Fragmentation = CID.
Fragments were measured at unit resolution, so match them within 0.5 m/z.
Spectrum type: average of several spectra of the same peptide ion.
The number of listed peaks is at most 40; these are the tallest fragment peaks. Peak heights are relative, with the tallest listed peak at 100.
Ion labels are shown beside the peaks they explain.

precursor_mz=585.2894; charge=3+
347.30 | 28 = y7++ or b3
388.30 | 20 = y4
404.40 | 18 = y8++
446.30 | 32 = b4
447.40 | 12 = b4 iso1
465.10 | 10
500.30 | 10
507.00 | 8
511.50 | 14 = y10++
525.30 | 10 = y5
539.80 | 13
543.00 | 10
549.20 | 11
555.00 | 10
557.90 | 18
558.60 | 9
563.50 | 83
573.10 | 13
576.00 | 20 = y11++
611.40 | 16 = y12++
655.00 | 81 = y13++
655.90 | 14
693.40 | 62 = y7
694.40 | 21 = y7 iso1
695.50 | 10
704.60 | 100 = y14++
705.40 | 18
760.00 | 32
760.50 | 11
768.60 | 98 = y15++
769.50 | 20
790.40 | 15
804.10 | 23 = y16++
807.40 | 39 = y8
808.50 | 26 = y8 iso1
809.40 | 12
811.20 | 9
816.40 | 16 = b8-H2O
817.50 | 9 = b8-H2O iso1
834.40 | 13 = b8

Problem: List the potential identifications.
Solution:
- M[Oxidation]AQVSAETINPAHPGSK (near certain)

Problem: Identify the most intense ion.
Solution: m/z 704.60, ion y14++, the last 14 residues (VSAETINPAHPGSK), charge 2+.

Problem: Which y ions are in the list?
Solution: y4, y5, y7, y8, y10, y11, y12, y13, y14, y15 and y16.